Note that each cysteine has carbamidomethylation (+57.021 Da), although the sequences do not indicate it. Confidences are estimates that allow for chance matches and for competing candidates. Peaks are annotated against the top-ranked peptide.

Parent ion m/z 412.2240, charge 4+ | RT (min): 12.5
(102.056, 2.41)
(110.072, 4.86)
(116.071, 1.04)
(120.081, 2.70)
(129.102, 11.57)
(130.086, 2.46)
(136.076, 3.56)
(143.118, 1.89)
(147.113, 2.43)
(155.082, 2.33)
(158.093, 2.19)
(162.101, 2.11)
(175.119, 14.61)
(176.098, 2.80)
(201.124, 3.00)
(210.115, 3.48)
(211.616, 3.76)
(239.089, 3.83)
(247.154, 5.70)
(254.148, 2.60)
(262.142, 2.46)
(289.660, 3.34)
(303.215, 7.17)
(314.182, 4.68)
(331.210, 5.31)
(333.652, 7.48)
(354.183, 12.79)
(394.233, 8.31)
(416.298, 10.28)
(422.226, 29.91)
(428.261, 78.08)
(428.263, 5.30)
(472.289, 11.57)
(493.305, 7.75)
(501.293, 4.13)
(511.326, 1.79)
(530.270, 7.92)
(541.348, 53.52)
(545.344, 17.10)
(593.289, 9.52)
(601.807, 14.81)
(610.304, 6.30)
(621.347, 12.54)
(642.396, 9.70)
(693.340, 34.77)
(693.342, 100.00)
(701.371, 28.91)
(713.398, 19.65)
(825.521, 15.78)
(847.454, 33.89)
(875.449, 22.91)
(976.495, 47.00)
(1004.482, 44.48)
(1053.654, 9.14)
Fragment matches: 175.119 y1 +R; 303.215 y2 +K; 416.298 y3 +I; 545.344 y4 +E; 642.396 y5 +P; 610.304 b5; 354.183 b6^2 +P; 875.449 b8 +PA; 1004.482 b9 +E; 158.093 y1-NH3; 847.454 a8; 976.495 a9; 102.056 E immonium
Call: (+27.99)-DRGPRPPAEPEIKR - highly likely
Formula: C70H116N24O22; Theoretical neutral mass: 1644.8696 Da; Explained intensity: 30%; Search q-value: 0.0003; Precursor neutral mass: 1644.867 Da

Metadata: The sample comes from Chlamydomonas reinhardtii. The sample: material: cells, membrane-enriched pellet; treatment: UV-B; time: 16 h; medium: High Salt Medium. The peptides come from proteins digested with trypsin. What were the spectra measured on? Q Exactive HF.